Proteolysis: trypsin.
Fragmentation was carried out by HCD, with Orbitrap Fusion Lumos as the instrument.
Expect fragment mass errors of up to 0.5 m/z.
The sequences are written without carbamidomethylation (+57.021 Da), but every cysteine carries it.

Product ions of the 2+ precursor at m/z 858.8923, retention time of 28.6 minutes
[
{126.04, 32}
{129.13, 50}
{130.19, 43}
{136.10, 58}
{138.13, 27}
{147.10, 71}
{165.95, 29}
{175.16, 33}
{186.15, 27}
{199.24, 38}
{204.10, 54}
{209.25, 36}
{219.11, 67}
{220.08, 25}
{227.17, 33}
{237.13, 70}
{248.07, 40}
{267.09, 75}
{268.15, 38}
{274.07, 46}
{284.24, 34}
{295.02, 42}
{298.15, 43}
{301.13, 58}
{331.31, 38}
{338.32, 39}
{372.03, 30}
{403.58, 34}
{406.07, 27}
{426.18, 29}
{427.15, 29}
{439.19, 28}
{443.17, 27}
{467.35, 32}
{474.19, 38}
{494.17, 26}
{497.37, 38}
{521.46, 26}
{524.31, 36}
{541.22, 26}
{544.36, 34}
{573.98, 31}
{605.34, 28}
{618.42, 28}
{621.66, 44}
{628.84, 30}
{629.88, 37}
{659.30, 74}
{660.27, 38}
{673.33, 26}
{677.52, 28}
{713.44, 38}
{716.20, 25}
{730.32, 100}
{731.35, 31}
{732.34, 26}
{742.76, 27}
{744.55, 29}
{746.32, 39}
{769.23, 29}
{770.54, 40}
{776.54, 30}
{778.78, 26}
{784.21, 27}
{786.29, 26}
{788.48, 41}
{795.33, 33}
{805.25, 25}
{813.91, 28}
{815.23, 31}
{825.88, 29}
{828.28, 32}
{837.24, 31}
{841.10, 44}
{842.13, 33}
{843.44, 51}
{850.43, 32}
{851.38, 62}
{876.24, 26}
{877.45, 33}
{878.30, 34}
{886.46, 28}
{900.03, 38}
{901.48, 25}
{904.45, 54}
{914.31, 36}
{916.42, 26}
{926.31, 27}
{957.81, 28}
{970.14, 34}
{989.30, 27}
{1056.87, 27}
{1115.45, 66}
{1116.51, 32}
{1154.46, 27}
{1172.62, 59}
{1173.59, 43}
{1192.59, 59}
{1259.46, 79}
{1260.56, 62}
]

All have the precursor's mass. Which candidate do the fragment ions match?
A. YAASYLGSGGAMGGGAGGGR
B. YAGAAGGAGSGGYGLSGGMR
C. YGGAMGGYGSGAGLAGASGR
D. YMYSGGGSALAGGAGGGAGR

Answer: D
Per candidate, the matched b and y ions number 4 for A, 5 for B, 3 for C and 12 for D.

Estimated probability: 99%
Fragment ions:
175.16,y1
267.09,a2
295.02,b2
474.19,y6
659.30,y9 or b6
716.20,b7
730.32,y10
731.35,y10 iso1
843.44,y11
914.31,y12
1115.45,y15 or b12
1154.46,b13-H2O or y16-H2O
1172.62,y16
1173.59,y16 iso1
1259.46,y17
1260.56,y17 iso1